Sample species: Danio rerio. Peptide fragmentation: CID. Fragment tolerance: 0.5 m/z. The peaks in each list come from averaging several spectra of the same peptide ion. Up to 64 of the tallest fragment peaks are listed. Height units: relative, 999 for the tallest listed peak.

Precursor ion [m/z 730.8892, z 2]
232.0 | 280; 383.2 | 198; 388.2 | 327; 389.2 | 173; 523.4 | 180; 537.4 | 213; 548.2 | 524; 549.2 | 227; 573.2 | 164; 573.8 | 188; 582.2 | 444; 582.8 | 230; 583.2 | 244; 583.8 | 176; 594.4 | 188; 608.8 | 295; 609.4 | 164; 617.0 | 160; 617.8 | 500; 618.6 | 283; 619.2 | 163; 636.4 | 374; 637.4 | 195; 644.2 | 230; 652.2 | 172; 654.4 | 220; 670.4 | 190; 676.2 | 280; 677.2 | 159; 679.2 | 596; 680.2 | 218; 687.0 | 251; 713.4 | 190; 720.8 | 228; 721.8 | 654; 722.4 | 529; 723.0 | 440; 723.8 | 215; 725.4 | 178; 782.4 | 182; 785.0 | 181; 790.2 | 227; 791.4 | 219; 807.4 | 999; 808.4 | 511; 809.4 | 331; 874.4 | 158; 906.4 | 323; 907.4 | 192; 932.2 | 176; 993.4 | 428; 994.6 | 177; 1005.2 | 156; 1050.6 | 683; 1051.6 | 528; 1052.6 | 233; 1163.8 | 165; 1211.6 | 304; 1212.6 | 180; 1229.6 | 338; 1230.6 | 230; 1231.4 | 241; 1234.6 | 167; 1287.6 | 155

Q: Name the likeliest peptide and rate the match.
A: LLALGSVQMC(+57.02)GVGR
Confidence in the match: confident

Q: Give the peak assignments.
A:
mz,ion
232.0,y2
383.2,a4
388.2,y4
537.4,b6-18
548.2,y5
549.2,y5+i
582.2,y11(2+)
617.8,y12(2+)
636.4,b7-18
637.4,b7-18+i
654.4,b7
679.2,y6
680.2,y6+i
721.8,precursor-18(2+)
782.4,b8
807.4,y7
808.4,y7+i
906.4,y8
907.4,y8+i
993.4,y9
994.6,y9+i
1050.6,y10
1051.6,y10+i
1211.6,b12-18
1229.6,b12
1230.6,b12+i
1234.6,y12

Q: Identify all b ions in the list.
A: b7, b8 and b12.

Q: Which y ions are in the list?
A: y2, y4, y5, y6, y7, y8, y9, y10, y11 and y12.